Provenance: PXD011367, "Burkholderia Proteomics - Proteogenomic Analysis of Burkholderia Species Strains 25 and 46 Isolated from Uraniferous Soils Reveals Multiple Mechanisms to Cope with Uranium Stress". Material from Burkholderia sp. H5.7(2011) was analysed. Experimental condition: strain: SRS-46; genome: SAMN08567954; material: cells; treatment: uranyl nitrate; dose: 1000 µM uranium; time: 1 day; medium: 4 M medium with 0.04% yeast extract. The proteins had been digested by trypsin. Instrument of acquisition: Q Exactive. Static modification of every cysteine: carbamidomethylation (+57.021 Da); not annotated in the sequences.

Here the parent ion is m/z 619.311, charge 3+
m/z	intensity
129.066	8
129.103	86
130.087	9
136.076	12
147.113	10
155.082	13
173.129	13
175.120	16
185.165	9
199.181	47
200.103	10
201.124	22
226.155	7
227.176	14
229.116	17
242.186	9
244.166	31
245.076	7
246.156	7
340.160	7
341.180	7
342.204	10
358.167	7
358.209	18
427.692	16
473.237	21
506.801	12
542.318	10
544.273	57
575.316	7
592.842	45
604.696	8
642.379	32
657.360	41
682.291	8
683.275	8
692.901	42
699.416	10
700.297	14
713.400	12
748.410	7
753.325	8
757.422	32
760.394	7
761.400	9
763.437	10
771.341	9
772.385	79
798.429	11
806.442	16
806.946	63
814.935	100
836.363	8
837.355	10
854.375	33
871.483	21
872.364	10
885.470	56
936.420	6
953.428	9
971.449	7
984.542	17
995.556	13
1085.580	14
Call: AGAGTGGNNATVLDIADNPK 0.99
PTMs: none
Chemical formula: C76H126N24O30
Monoisotopic mass: 1854.9072 Da
Matched intensity: 44%
Bond coverage: 13 of 19
Fragment ions:
129.103: y1-H2O
772.385: y7
544.273: y5
885.470: y8
657.360: y6
854.375: b11-H2O
244.166: y2
473.237: y4
358.209: y3
984.542: y9
1085.580: y10
700.297: b9
200.103: b3
342.204: LDI internal
147.113: y1
771.341: b10
130.087: y1-NH3
129.066: b2
683.275: b9-NH3
682.291: b9-H2O
753.325: b10-H2O
226.155: y2-H2O
341.180: y3-NH3
971.449: b12
340.160: b5-H2O